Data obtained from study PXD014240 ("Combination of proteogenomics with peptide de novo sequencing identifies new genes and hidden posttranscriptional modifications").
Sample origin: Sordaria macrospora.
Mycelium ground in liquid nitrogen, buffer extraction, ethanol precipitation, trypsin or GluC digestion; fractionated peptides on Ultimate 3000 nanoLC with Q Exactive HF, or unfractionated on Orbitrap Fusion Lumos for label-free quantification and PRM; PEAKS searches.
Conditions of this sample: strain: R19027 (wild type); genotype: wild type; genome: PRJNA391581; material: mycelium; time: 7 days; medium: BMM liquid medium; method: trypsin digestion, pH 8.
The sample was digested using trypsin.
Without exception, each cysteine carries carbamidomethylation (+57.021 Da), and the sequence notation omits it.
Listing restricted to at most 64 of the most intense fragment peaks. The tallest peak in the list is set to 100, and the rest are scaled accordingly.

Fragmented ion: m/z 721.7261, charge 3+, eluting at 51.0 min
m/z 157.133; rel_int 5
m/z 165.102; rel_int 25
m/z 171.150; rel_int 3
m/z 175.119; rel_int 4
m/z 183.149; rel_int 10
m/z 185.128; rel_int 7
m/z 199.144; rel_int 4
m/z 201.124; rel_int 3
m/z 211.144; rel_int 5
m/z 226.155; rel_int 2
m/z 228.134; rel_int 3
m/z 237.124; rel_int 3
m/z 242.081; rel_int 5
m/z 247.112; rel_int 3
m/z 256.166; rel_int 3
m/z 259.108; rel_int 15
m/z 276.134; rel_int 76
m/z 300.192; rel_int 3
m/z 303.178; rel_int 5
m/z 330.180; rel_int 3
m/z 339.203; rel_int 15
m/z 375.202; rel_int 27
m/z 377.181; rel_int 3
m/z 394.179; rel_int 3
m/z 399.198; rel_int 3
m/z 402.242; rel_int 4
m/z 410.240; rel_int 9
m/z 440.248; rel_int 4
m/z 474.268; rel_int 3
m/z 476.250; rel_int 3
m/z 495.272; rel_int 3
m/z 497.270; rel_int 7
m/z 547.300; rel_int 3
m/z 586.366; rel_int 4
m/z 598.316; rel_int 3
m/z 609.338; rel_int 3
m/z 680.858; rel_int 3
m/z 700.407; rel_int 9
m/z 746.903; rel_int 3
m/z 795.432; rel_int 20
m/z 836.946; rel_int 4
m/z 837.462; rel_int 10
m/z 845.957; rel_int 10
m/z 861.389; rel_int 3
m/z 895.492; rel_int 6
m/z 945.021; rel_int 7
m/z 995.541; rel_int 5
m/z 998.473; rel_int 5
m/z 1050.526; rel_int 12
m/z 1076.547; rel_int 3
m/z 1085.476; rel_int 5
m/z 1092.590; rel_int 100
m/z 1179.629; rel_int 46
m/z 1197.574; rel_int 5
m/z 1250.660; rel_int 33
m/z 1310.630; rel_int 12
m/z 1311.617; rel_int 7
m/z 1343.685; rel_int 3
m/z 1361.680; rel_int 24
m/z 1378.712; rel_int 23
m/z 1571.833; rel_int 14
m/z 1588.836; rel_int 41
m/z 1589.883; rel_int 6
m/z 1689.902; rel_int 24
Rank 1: FQVVTPIQASPGTHNALVQR (prob. 99%)
Elemental formula: C96H155N29O28
Calculated monoisotopic mass: 2162.1596 Da
Precursor error: -1.5 ppm
Matched intensity: 77%
Bond coverage: 15 of 19
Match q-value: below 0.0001
Organism: Sordaria macrospora
Residues whose order the peaks leave open: F1-Q2, P6-I7, G12-T13, A16-L17
Explained peaks:
175.119 y1 +R
303.178 y2 +Q
402.242 y3 +V
586.366 y5 +AL
700.407 y6 +N
837.462 y7 +H
995.541 y9 +GT
1092.590 y10 +P
1179.629 y11 +S
1250.660 y12 +A
1378.712 y13 +Q
1588.836 y15 +PI
1689.902 y16 +T
276.134 b2 +FQ
375.202 b3 +V
474.268 b4 +V
1361.680 y13-NH3
680.858 y13-H2O^2
1571.833 y15-NH3
836.946 y16-NH3^2
259.108 b2-NH3
895.492 b8-H2O
157.133 internal AL-CO
171.150 internal VV-CO
183.149 internal PI-CO
185.128 internal AL
199.144 internal VV
201.124 internal VT
211.144 internal PI
228.134 internal QV
300.192 internal VVT
339.203 internal PIQ
410.240 internal PIQA
440.248 internal TPIQ
497.270 internal PIQAS